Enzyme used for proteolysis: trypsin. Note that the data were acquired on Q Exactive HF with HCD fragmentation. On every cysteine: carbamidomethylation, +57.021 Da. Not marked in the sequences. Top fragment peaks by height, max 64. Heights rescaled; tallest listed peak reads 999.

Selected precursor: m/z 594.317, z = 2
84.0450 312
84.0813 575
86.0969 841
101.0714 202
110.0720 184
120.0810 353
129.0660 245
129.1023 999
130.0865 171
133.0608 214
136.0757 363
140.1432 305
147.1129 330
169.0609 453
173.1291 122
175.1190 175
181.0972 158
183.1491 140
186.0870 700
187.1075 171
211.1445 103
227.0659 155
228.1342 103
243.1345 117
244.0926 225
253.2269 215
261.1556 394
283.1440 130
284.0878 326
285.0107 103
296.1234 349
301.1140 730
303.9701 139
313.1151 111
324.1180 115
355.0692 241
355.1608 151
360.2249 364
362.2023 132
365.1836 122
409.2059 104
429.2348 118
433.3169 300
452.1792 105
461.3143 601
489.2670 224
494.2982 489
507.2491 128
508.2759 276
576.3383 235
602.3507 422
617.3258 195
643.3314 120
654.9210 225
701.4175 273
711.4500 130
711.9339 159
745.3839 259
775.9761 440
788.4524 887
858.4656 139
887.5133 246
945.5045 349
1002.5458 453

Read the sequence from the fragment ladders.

With m/z 594.317 and charge 2+, the precursor has a neutral mass of 1186.619 Da.

y series read C-terminus first; origin at water plus a proton (19.018):
y1 147.1129: +128.0951 = K
y 261.1556: +114.0427 = perhaps N, or G + G
y 360.2249: +99.0693 = V
y 489.2670: +129.0421 = E
y 602.3507: +113.0837 = L/I
y 701.4175: +99.0668 = V
y 788.4524: +87.0349 = S
y 887.5133: +99.0609 = V
y 1002.5458: +115.0325 = D
The last y ion falls 185.08 short of MH+, which corresponds to a gap that may be A + N, or G + Q (this step gives no order)

The b series goes from the N-terminus, and its starting value is a proton (1.007):
b2 186.0870: +185.0797 = a gap that may be A + N, or G + Q (this step gives no order)
b3 301.1140: +115.0270 = D

Reading, N- to C-terminus: [gap 185.0797]DVSVLEV[gap 114.0427]K (unresolved stretches are given as masses). Mass does not tell L from I, so L stands for either.

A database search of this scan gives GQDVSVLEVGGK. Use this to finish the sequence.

- GQ: calculated 185.080, observed 185.0797
- GG: calculated 114.043, observed 114.0427
The peptide's calculated mass is 1186.619 Da.

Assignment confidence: confident, 99%
Peak assignments:
* 84.0450 = imm(E-H2O)
* 84.0813 = imm(K-NH3)
* 86.0969 = imm(L/I)
* 101.0714 = imm(Q)
* 129.1023 = y1-H2O
* 130.0865 = y1-NH3
* 147.1129 = y1
* 169.0609 = b2-NH3
* 186.0870 = b2
* 187.1075 = y2-NH3
* 261.1556 = y3
* 284.0878 = b3-NH3
* 301.1140 = b3
* 360.2249 = y4
* 429.2348 = internal SVLE
* 489.2670 = y5
* 602.3507 = y6
* 701.4175 = y7
* 788.4524 = y8
* 887.5133 = y9
* 1002.5458 = y10